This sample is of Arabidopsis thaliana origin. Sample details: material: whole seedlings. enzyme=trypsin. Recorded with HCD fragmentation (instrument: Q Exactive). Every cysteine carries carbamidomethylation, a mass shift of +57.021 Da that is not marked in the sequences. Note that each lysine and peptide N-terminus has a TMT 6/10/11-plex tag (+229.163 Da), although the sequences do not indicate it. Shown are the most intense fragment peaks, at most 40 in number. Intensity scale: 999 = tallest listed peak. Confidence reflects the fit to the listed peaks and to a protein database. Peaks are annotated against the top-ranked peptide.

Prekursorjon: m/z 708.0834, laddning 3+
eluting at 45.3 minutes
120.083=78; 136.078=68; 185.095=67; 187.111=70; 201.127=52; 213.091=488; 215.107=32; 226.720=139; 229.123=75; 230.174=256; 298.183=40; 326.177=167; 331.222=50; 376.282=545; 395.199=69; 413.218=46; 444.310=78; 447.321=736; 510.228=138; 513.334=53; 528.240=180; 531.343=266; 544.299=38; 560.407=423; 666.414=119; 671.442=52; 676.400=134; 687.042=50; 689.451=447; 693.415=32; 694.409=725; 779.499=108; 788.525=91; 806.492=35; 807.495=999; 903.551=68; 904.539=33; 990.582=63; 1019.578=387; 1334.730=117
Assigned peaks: 376.282 (y1 +K); 447.321 (y2 +A); 560.407 (y3 +L); 689.451 (y4 +E); 788.525 (y5 +V); 903.551 (y6 +D); 990.582 (y7 +S); 331.222 (b1 +T); 444.310 (b2 +L); 531.343 (b3 +S); 694.409 (b4 +Y); 807.495 (b5 +L); 1019.578 (b7 +PD); 1334.730 (b10 +LSD); 671.442 (y4-H2O); 513.334 (b3-H2O); 676.400 (b4-H2O); 666.414 (a4); 779.499 (a5); 185.095 (int. PD-CO); 187.111 (int. DV-CO); 201.127 (int. LS); 213.091 (int. PD); 215.107 (int. DV); 229.123 (int. DL); 326.177 (int. LPD); 528.240 (int. PDLSD); 136.078 (imm(Y)); 230.174 (whole tag); 904.539 (y6+i)
Suggested sequence: TLSYLPDLSDVELAK
Confidence in the match: 99%
Molecular formula: C91[13C]8H162N18[15N]2O30
Monoisotopic mass: 2121.1975 Da
Precursor mass error: +14.5 ppm
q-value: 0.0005
Observed mass: 2121.228 Da